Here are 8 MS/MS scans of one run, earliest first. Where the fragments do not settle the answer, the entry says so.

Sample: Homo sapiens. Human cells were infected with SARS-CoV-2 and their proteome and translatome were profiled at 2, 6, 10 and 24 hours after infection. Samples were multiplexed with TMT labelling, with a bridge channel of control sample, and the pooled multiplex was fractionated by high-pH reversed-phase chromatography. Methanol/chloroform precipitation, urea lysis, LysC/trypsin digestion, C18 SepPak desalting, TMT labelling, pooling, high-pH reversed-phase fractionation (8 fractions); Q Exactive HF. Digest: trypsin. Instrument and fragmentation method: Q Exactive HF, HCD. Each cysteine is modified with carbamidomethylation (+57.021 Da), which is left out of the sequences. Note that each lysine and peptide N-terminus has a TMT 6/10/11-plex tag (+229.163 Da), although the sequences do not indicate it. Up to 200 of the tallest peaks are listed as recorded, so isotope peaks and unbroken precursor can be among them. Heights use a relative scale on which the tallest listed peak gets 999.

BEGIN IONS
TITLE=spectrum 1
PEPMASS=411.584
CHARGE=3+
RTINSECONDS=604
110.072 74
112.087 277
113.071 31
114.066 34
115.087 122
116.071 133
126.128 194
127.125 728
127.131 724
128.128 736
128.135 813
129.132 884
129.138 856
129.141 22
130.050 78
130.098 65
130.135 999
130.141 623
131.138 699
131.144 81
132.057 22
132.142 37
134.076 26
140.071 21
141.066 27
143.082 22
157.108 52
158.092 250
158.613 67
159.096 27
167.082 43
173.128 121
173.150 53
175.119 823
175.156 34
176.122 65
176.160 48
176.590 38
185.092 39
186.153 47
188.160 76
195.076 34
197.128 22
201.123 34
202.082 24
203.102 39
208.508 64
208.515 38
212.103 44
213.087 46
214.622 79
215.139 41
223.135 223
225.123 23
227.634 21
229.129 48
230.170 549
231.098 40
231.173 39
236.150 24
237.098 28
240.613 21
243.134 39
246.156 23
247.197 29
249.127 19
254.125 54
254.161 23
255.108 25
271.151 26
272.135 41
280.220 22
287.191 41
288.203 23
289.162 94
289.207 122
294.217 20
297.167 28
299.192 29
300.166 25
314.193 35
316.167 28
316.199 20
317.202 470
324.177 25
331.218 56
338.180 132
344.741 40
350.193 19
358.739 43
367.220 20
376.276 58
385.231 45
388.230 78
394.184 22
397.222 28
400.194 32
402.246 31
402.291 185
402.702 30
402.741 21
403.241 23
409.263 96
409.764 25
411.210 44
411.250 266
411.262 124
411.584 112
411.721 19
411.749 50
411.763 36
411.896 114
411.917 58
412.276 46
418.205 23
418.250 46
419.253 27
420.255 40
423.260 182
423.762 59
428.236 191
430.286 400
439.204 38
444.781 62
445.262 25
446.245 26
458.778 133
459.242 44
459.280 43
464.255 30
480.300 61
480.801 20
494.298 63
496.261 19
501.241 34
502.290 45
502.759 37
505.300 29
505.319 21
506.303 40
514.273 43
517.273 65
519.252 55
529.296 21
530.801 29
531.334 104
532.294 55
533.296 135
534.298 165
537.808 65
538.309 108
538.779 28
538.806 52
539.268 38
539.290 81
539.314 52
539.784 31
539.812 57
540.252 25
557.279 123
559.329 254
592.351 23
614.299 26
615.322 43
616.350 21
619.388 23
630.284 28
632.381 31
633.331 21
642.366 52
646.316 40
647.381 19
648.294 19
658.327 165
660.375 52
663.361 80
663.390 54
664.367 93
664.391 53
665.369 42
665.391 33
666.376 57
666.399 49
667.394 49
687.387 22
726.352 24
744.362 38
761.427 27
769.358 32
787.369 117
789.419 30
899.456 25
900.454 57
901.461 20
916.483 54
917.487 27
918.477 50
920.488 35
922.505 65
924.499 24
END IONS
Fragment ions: {"175.119": "y1", "246.156": "y2", "388.230": "y4", "517.273": "y5", "646.316": "y6", "294.217": "b1++", "358.739": "b2++", "423.260": "b3++", "458.778": "b4++", "494.298": "b5++", "157.108": "y1-H2O", "158.092": "y1-NH3", "229.129": "y2-NH3", "300.166": "y3-NH3", "411.584": "precursor+++", "112.087": "immonium R-NH3", "230.170": "cleaved tag", "126.128": "reporter ion", "127.125": "reporter ion", "127.131": "reporter ion", "128.128": "reporter ion", "128.135": "reporter ion", "129.132": "reporter ion", "129.138": "reporter ion", "129.141": "reporter ion", "130.135": "reporter ion", "130.141": "reporter ion", "131.138": "reporter ion", "131.144": "reporter ion", "132.142": "reporter ion 13C", "159.096": "y1-NH3 13C", "176.122": "y1 13C", "231.173": "cleaved tag 13C", "423.762": "b3++ 13C", "459.280": "b4++ 13C"}
Call: KEEAAAR (0.90)

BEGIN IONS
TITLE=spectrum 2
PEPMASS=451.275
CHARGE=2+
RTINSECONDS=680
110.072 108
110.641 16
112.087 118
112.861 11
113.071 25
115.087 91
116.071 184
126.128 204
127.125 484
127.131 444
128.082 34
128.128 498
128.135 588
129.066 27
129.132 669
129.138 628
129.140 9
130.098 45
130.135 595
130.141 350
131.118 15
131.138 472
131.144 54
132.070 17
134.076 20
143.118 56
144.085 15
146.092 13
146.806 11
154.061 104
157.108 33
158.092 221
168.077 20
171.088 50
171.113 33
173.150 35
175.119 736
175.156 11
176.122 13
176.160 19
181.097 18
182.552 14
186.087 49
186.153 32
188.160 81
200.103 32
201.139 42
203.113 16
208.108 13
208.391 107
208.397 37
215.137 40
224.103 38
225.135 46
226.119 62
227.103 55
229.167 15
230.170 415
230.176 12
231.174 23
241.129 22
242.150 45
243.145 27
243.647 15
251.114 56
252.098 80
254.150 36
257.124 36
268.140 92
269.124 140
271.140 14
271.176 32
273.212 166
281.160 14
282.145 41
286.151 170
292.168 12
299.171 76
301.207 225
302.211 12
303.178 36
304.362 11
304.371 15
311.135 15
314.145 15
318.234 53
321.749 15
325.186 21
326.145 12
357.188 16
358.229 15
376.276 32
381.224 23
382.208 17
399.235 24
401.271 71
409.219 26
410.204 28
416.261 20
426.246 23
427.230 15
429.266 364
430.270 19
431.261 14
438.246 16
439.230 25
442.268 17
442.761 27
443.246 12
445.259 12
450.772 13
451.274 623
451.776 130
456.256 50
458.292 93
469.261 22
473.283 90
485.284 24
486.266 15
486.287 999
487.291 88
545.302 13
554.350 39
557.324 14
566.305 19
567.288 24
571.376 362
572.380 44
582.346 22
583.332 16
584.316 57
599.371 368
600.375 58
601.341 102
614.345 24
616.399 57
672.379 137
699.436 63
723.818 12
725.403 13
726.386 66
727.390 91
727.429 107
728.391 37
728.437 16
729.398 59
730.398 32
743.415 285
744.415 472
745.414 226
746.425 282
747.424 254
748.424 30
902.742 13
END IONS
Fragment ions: {"175.119": "y1", "303.178": "y2", "416.261": "y3", "473.283": "y4", "601.341": "y6", "301.207": "b1", "358.229": "b2", "429.266": "b3", "486.287": "b4", "599.371": "b5", "727.429": "b6", "157.108": "y1-H2O", "158.092": "y1-NH3", "286.151": "y2-NH3", "399.235": "y3-NH3", "456.256": "y4-NH3", "584.316": "y6-NH3", "273.212": "a1", "401.271": "a3", "458.292": "a4", "571.376": "a5", "699.436": "a6", "442.268": "precursor-H2O++", "442.761": "precursor-NH3++", "451.274": "precursor++", "129.066": "internal GA", "143.118": "internal GL-CO", "171.113": "internal GL", "186.087": "internal GAG", "242.150": "internal LQ", "299.171": "internal GLQ", "112.087": "immonium R-NH3", "230.170": "cleaved tag", "126.128": "reporter ion", "127.125": "reporter ion", "127.131": "reporter ion", "128.128": "reporter ion", "128.135": "reporter ion", "129.132": "reporter ion", "129.138": "reporter ion", "129.140": "reporter ion", "130.135": "reporter ion", "130.141": "reporter ion", "131.138": "reporter ion", "131.144": "reporter ion", "176.122": "y1 13C", "231.174": "cleaved tag 13C", "302.211": "b1 13C", "430.270": "b3 13C", "451.776": "precursor++ 13C", "487.291": "b4 13C", "572.380": "a5 13C", "600.375": "b5 13C", "728.437": "b6 13C"}
Call: AGAGLQR (0.40); or GAAGLQR (0.05)
These differ by one swap of neighbours.

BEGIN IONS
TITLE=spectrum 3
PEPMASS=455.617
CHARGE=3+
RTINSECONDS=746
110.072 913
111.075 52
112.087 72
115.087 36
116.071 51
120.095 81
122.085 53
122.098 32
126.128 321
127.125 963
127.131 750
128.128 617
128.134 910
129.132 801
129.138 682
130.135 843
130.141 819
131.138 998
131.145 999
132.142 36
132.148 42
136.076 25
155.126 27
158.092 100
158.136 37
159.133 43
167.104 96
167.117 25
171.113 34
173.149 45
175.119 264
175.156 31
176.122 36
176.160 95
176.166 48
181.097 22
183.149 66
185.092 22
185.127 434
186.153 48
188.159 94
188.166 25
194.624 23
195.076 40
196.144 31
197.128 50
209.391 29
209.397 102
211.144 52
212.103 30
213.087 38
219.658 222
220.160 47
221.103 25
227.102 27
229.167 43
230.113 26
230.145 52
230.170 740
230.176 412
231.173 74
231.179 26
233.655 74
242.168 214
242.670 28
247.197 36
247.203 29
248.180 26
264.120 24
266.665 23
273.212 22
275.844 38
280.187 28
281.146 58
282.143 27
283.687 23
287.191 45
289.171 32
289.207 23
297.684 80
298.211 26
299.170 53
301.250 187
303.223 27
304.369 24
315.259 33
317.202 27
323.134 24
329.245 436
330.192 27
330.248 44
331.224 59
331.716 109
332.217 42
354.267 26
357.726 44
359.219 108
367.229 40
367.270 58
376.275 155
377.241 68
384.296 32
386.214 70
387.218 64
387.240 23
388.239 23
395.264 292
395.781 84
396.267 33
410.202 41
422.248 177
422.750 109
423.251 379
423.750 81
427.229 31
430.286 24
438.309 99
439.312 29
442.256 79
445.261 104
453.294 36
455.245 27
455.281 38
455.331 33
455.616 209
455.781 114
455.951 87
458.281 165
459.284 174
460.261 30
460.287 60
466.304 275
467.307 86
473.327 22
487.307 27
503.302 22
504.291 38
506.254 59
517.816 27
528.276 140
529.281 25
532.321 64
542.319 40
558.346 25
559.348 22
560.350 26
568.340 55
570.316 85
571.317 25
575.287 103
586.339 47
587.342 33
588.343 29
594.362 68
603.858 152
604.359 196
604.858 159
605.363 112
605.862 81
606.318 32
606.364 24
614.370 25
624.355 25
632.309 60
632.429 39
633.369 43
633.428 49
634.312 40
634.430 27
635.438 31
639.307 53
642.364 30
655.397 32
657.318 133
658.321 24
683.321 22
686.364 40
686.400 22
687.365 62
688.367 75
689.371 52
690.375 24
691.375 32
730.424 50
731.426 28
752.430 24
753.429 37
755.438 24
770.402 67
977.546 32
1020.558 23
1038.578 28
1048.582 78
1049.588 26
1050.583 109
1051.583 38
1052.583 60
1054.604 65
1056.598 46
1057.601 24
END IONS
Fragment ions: -
Call: unassigned

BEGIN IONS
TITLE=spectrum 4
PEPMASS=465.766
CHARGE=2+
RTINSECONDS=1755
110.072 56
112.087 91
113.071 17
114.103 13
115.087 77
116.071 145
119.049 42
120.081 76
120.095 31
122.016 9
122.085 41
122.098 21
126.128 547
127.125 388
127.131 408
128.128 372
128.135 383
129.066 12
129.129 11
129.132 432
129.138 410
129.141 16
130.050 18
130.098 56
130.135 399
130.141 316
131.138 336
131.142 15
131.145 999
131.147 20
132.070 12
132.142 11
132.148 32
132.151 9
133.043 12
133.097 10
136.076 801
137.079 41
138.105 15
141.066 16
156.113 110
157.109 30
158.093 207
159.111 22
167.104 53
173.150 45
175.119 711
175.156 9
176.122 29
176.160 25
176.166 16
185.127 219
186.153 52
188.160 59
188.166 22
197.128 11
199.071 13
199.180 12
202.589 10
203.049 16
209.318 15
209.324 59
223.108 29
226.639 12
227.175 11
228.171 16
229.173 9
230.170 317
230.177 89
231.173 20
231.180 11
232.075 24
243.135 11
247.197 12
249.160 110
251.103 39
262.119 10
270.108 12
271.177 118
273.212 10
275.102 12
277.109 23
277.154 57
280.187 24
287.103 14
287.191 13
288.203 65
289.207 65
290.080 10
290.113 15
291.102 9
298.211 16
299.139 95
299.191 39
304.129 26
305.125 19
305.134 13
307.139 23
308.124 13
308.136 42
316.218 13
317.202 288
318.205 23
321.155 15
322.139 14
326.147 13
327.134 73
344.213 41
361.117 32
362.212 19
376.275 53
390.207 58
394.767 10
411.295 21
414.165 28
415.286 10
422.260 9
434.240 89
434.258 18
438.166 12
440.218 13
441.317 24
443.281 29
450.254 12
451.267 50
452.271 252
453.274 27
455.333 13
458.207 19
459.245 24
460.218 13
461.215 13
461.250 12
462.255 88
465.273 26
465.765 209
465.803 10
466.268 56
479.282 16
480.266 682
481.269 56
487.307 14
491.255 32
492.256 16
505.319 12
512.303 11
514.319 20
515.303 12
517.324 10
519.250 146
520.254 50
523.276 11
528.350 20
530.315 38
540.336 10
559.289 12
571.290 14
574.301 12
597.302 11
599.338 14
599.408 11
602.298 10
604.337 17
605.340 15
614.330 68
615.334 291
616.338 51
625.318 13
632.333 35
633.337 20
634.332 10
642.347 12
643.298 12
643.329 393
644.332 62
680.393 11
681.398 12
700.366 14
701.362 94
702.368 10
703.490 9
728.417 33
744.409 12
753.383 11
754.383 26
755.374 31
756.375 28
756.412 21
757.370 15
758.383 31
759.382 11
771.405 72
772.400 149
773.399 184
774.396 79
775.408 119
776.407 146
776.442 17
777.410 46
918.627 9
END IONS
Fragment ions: -
Call: none found

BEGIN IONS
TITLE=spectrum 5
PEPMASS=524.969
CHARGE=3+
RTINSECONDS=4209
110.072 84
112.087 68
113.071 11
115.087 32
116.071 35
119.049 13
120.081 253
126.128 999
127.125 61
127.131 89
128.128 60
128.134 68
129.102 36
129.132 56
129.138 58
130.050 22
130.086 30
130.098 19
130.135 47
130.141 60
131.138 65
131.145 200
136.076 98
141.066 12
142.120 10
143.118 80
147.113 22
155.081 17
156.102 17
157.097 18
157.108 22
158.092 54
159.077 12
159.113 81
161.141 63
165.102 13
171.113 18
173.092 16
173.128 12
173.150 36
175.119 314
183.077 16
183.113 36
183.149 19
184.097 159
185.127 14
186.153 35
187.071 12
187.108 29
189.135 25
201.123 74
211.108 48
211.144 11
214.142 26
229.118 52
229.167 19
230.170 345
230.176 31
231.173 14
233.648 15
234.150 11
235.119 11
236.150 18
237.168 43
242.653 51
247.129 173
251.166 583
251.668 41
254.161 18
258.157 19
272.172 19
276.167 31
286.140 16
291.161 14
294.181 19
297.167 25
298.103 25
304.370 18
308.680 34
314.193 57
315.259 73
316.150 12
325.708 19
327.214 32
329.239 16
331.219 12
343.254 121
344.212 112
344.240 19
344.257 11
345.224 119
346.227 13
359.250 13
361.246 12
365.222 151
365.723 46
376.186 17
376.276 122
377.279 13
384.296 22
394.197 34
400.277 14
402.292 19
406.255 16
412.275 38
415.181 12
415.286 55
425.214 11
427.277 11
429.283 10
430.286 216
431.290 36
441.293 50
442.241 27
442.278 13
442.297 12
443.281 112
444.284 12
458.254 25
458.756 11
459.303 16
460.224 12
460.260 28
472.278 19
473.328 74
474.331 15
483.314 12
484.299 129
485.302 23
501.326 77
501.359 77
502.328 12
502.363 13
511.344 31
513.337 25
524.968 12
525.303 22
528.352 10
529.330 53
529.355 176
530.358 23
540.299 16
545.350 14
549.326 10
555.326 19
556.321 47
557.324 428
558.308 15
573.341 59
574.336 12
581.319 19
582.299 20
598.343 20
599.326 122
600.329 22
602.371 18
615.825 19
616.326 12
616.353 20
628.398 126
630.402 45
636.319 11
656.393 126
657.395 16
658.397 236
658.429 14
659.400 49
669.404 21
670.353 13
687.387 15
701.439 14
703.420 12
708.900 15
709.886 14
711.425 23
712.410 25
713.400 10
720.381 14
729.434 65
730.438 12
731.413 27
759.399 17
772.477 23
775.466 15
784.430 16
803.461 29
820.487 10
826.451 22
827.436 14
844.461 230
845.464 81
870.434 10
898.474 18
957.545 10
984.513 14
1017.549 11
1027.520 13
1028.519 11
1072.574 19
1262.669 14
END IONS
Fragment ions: -
Call: unassigned

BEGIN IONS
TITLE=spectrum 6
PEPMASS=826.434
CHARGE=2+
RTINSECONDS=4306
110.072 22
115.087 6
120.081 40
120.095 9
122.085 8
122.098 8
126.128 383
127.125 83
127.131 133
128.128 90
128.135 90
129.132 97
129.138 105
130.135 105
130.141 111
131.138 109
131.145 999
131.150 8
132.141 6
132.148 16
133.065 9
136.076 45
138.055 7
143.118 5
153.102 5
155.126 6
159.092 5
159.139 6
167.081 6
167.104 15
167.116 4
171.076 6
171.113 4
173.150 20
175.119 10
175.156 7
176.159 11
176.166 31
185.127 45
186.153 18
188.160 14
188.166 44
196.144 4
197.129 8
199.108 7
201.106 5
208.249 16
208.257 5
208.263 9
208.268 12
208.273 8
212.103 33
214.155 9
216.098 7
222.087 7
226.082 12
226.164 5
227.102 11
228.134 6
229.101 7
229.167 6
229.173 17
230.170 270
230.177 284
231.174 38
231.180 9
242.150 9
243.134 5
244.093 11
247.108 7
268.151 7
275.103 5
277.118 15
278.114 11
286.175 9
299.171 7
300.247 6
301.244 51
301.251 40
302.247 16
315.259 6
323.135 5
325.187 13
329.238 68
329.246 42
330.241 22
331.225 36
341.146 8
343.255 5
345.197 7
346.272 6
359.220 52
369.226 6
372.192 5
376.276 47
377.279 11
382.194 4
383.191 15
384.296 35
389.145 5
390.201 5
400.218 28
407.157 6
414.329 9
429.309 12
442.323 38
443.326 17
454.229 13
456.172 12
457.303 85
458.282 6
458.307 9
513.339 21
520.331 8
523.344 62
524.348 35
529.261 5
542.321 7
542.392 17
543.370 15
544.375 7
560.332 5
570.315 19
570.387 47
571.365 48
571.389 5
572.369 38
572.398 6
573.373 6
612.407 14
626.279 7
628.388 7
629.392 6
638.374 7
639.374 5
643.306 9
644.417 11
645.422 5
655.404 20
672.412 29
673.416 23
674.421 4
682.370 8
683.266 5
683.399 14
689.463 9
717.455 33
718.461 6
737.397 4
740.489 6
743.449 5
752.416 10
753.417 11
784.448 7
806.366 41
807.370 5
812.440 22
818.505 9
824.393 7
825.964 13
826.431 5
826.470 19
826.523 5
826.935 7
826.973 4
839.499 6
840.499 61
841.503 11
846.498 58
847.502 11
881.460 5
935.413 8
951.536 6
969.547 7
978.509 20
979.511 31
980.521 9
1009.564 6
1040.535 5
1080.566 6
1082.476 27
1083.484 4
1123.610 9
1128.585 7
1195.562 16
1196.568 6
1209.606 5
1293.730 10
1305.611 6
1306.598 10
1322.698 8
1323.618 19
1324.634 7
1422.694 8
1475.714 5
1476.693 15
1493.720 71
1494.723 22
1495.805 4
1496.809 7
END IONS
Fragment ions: -
Call: no reliable match
Some peaks fit a peptide that may have been co-isolated: VIETPENDFK, 2+, precursor 825.46. Ions: y1 376.276, b2 442.323, y2 523.344, b3 571.365, y3 638.374, b4 672.412, y4 752.416, y5 881.460, y6 978.509

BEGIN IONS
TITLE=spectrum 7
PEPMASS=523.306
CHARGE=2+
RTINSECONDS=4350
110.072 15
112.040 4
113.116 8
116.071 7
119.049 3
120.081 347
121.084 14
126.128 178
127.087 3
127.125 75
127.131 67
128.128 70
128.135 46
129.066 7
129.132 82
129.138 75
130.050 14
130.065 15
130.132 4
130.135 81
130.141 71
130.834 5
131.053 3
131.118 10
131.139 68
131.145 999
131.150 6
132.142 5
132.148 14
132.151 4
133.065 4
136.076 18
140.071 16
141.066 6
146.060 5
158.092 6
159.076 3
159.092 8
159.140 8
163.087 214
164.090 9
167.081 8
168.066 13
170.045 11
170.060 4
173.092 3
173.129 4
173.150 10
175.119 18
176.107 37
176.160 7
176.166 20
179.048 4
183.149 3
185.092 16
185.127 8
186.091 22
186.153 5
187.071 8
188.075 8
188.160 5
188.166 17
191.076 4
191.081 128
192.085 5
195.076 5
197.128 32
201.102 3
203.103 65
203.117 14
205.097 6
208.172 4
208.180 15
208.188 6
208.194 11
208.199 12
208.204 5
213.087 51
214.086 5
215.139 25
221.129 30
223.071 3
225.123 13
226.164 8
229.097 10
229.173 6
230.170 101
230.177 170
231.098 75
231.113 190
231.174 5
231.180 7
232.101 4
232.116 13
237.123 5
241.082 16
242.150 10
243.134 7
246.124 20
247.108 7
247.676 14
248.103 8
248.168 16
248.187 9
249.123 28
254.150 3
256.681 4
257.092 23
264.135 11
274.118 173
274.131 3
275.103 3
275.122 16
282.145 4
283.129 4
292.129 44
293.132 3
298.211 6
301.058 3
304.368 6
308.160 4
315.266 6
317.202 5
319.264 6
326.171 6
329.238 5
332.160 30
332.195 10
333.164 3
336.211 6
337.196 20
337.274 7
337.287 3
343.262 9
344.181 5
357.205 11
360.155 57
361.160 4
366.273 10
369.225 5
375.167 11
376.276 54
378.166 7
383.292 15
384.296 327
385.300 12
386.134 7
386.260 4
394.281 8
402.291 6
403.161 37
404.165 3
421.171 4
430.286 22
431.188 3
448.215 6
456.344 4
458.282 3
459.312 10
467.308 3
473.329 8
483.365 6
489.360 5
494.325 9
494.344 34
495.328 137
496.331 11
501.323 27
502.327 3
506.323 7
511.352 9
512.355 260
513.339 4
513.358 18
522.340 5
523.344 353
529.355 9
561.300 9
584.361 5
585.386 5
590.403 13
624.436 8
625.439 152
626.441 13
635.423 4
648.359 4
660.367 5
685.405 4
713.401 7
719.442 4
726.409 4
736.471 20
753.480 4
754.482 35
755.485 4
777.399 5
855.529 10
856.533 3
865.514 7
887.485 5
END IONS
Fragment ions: -
Call: none found

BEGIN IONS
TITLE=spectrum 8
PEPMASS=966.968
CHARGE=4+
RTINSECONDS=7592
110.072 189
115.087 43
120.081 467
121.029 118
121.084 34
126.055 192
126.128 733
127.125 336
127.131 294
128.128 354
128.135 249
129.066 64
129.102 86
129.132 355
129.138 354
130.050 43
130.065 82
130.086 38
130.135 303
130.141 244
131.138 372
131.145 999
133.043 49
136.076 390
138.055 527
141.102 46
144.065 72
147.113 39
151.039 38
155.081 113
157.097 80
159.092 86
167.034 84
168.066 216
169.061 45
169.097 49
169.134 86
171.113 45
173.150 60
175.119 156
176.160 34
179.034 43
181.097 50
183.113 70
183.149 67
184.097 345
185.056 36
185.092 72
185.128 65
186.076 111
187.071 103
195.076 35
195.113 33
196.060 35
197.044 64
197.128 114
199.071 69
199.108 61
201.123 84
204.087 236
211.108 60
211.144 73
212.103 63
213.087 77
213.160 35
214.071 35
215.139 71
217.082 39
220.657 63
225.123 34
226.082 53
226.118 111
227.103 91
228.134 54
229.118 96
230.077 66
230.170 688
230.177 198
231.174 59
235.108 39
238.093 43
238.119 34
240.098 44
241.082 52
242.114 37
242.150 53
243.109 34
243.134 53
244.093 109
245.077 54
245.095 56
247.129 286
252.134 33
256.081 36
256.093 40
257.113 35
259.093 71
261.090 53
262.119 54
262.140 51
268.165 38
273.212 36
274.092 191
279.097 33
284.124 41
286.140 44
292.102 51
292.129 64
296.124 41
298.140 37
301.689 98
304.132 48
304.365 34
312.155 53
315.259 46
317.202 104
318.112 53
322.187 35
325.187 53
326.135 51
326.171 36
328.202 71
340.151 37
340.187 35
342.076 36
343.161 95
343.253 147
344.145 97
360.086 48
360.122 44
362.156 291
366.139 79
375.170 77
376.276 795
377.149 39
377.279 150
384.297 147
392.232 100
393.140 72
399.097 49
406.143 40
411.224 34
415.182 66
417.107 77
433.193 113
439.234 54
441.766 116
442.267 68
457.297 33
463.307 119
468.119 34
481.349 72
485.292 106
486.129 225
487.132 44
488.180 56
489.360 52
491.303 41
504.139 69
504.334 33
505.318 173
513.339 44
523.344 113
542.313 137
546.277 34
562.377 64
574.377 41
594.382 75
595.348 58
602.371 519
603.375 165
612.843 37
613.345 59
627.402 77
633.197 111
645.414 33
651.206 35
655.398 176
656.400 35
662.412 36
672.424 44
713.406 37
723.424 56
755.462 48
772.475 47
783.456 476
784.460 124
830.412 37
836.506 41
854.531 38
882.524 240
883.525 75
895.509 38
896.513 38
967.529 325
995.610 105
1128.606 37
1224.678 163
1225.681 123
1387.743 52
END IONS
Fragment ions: -
Call: unidentified